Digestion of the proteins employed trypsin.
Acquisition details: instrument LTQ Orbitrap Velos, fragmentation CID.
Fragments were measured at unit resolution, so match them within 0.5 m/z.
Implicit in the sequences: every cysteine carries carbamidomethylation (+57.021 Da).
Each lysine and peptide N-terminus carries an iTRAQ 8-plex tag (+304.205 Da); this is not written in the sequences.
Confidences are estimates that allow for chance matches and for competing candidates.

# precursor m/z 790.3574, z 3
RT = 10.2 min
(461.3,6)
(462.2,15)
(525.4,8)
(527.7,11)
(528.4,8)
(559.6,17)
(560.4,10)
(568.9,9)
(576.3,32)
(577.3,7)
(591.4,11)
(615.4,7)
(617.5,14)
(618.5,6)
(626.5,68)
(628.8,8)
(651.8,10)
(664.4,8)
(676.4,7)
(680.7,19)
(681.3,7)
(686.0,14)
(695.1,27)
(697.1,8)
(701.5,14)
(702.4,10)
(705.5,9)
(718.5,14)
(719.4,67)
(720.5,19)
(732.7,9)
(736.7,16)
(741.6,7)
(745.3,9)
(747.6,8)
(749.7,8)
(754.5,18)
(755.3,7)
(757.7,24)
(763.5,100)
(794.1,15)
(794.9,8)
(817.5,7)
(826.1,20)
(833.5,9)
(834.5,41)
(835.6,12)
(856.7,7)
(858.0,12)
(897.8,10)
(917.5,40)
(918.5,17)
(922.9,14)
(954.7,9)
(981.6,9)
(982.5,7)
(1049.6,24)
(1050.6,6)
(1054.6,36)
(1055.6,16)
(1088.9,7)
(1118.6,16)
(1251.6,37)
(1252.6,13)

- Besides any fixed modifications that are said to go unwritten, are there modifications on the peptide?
  Yes. What should be reported: oxidation on M10.

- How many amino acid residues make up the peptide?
  17 amino acid residues.

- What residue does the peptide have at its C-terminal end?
  Arginine, R.

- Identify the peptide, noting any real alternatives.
  RDEQSESDHM(ox)DQETVSR
Probability correct: 99%

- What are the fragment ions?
  626.5 b8^2
719.4 y6
834.5 y7
1251.6 b8
1054.6 b15^2
576.3 b2
695.1 b9^2
1049.6 b6
826.1 b11^2
720.5 y6 13C
1118.6 y9
462.2 y4
686.0 b9-18^2
617.5 y10^2 or b8-18^2
701.5 y6-18
1252.6 b8 13C
835.6 y7 13C
591.4 y5
897.8 y15^2
705.5 b3
568.9 b7^2
981.6 y8
732.7 b16^3
954.7 b13^2
833.5 b4
525.4 b6^2
577.3 b2 13C
982.5 y8 13C
1050.6 b6 13C
461.3 b1

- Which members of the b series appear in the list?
  b1, b2, b3, b4, b6, b7, b8, b9, b11, b13, b15 and b16.

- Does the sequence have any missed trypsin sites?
  1, C-terminal to R1.

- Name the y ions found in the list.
  y4, y5, y6, y7, y8, y9 and y15.